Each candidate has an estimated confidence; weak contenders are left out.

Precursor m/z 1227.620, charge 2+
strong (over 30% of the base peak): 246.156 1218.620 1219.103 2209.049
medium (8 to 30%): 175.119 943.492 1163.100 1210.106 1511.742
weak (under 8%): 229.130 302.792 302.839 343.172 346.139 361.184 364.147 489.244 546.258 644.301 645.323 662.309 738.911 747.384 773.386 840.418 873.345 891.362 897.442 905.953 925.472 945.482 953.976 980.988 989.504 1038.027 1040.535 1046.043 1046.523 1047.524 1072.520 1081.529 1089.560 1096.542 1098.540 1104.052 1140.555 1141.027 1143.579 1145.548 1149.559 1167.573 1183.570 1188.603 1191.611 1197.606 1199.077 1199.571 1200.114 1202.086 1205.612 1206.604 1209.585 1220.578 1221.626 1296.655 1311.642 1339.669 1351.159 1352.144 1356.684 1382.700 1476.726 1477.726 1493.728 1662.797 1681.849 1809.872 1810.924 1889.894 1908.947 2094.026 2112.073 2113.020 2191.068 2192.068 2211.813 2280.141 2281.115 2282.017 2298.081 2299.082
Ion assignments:
  175.119 y(1)+ +R
  246.156 y(2)+ +A
  361.184 y(3)+ +D
  489.244 y(4)+ +Q
  546.258 y(5)+ +G
  645.323 y(6)+ +V
  773.386 y(7)+ +Q
  943.492 y(9)+ +GL
  1072.520 y(10)+ +E
  1143.579 y(11)+ +A
  1356.684 y(13)+ +GR
  1493.728 y(14)+ +H
  747.384 y(14)++
  840.418 y(15)++ +W
  925.472 y(17)++ +GI
  953.976 y(18)++ +G
  989.504 y(19)++ +A
  1046.043 y(20)++ +L
  1089.560 y(21)++ +S
  1163.100 y(22)++ +F
  364.147 b(3)+ +EFS
  662.309 b(7)+
  1098.540 b(10)+ +IWH
  1311.642 b(12)+ +GR
  1382.700 b(13)+ +A
  1511.742 b(14)+ +E
  1681.849 b(16)+ +GL
  1809.872 b(17)+ +Q
  1908.947 b(18)+ +V
  2094.026 b(20)+ +GQ
  1047.524 b(20)++
  2209.049 b(21)+ +D
  2280.141 b(22)+ +A
  1140.555 b(22)++
  229.130 y(2)-NH3+
  343.172 y(3)-H2O+
  1339.669 y(13)-NH3+
  1476.726 y(14)-NH3+
  1662.797 y(15)-NH3+
  945.482 y(18)-NH3++
  980.988 y(19)-NH3++
  346.139 b(3)-H2O+
  644.301 b(7)-H2O+
  2191.068 b(21)-H2O+
  2192.068 b(21)-NH3+
  1096.542 b(21)-NH3++
  1218.620 prec-H2O++
  1219.103 prec-NH3++
  1477.726 y(14)-NH3+ isotope
Peptide call: EFSLAGGIWHGRAEGLQVGQDAR
Conf.: very strong, 99%
Mods: none
Calculated mass: 2453.2200 Da
Bond coverage: 20 of 22
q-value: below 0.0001
Residues whose order the peaks leave open: G11-R12, G15-L16

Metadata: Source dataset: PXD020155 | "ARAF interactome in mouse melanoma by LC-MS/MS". Material from Mus musculus was analysed. The sample: strain: NRAS-mutated mouse melanoma cells; material: cultured melanoma cells; medium: HAM F-12 with 10% fetal bovine serum; extract: anti-ARAF immunoprecipitation, on-bead tryptic digest. The protein sample was treated with trypsin for digestion. Instrument = Q Exactive HF-X; fragmentation = HCD.